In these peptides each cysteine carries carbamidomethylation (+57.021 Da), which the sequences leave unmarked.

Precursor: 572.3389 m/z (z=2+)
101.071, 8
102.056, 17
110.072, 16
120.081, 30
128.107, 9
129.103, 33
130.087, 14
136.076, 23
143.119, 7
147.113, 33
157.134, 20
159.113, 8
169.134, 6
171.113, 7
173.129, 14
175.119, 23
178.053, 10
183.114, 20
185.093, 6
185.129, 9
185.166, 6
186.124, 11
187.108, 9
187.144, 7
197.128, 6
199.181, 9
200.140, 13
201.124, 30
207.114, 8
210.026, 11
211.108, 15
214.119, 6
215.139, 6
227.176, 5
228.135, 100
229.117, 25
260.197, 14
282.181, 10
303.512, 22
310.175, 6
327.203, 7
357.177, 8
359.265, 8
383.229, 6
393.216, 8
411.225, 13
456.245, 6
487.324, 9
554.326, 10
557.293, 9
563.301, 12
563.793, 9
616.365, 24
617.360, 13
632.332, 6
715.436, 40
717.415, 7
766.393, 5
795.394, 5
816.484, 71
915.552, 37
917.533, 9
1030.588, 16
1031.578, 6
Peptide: LNVTVEQVIK via the M+1 peak
Assignment confidence: 0.50
Competing matches: LN[Deamidated]VTVEQVIK, 0.35
Protein match: S-layer homology domain-containing protein (KB449_35485, A0ABT6TTV6)
Ions assigned (top candidate):
mz,ion
228.14,b(2)
816.48,y(7)
715.44,y(6)
915.55,y(8)
129.10,y(1)-H2O
147.11,y(1)
201.12,int. VT
229.12,int. VE
616.37,y(5)
183.11,int. VT-H2O
102.06,immonium E
211.11,b(2)-NH3
130.09,y(1)-NH3
260.20,y(2)
173.13,int. VT-CO
411.23,b(4)-NH3
200.14,a(2)
186.12,int. NV-CO
487.32,y(4)
357.18,int. VEQ
359.27,y(3)
101.07,immonium Q
327.20,b(3)
310.18,b(3)-NH3
456.25,int. VEQV
214.12,int. NV

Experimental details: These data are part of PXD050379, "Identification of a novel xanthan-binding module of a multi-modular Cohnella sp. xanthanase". The biological source of the sample is Cohnella sp. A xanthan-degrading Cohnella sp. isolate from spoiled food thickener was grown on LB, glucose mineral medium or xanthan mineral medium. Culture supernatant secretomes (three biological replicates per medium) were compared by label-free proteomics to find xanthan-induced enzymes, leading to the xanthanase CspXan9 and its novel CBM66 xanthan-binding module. Experimental condition: strain: 56 VKM B-36720; genome: JAZDQE000000000; material: culture supernatant (secretome); extract: in-gel tryptic digest. The sample was digested using trypsin. Tandem mass spectra were obtained on Q Exactive HF by means of HCD fragmentation.